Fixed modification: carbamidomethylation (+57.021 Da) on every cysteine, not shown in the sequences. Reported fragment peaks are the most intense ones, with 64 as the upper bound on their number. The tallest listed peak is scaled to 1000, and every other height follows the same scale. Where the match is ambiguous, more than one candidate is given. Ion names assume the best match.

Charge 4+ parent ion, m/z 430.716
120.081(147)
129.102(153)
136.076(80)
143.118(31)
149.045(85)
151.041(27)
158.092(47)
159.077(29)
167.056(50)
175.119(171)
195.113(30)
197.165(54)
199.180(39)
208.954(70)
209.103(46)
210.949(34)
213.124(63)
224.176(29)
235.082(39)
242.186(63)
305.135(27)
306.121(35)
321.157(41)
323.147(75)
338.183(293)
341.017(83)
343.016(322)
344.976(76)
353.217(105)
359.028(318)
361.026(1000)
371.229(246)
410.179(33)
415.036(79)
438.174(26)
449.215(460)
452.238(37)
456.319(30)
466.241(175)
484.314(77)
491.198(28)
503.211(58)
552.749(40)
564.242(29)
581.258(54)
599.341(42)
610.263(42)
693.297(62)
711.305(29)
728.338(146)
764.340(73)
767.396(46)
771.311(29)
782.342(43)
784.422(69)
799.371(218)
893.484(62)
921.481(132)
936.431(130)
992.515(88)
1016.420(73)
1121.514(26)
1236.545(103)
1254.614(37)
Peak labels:
120.081,imm(F)
136.076,imm(Y)
158.092,y1-17
175.119,y1
209.103,int(HA)
224.176,b2-18
242.186,b2
321.157,y2-17
323.147,int(ANH)
338.183,y2
353.217,b3-18
371.229,b3
438.174,int(DANH)
449.215,y3-17
452.238,b8-18^2
456.319,a4
466.241,y3
484.314,b4
552.749,y9-17^2
564.242,y4-17
599.341,b5
610.263,y10-17^2
711.305,y5-17
728.338,y5
767.396,b7-17
782.342,y6-17
784.422,b7
799.371,y6
893.484,a8
921.481,b8
936.431,y7
992.515,b9
1121.514,y9
1236.545,y10
1254.614,b11
Top hit: KLEIDANHAFDQYR [99%]
Calculated mass: 1718.8376 Da | Matched intensity: 53% | Bond coverage: 10 of 13 | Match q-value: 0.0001 | Measured neutral mass: 1718.835 Da

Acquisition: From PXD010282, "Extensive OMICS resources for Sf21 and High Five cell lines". Species listed for the study: Spodoptera frugiperda and Trichoplusia ni. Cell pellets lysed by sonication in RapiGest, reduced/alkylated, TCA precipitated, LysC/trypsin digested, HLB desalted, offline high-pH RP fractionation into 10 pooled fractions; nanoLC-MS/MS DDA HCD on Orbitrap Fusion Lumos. Sample conditions: strain: High Five; material: cells; extract: tryptic peptides, high pH reversed-phase prefractionated; method: MaxQuant Andromeda peak list, HCD FTMS. Protease: trypsin. Fragment m/z values are singly charged equivalents where a charge could be assigned, and as recorded otherwise.